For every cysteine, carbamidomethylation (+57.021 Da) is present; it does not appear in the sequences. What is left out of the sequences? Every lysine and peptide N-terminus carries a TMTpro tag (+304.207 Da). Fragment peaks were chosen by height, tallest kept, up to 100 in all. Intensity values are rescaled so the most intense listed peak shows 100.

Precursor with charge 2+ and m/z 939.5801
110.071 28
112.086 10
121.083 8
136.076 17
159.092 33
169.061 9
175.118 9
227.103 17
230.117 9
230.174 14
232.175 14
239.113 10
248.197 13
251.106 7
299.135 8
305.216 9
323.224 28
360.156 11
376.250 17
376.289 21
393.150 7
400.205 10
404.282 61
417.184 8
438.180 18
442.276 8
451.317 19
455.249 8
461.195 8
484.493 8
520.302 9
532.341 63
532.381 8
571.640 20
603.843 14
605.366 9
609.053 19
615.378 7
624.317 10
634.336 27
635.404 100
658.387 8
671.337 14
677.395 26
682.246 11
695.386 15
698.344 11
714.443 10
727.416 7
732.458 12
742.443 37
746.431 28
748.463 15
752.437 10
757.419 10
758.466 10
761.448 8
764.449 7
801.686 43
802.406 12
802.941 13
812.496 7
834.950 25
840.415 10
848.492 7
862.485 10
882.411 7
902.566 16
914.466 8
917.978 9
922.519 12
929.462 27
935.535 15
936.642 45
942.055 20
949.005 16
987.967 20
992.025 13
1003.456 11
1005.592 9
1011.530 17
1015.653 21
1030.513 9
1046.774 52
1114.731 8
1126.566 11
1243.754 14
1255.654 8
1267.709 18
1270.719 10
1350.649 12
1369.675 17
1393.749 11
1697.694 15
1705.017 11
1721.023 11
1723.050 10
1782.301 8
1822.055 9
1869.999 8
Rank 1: VQTVLGLVEPSK
Reliability: 99%
Elemental formula: C73[13C]14H150N16[15N]4O24 | Calculated monoisotopic mass: 1877.1483 Da | Precursor mass error: -1.4 ppm | Explained intensity: 25% | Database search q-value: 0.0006 | Observed mass: 1877.146 Da | Order taken from the database: T3-V4, L5-G6, P10-S11
Annotation: 451.317 -> y1; 635.404 -> y3; 764.449 -> y4; 404.282 -> b1; 532.341 -> b2; 732.458 -> b4; 902.566 -> b6; 1015.653 -> b7; 1114.731 -> b8; 1243.754 -> b9; 746.431 -> y4-H2O; 615.378 -> b3-H2O; 714.443 -> b4-H2O; 376.289 -> a1; 305.216 -> intact tag

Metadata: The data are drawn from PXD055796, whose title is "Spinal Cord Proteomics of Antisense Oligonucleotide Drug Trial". Taxon: Homo sapiens. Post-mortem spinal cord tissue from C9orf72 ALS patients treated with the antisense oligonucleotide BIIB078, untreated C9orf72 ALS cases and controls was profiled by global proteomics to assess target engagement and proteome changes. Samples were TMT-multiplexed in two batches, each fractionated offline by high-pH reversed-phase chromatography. Digested with trypsin. Mass spectrometer Orbitrap Astral, fragmentation HCD.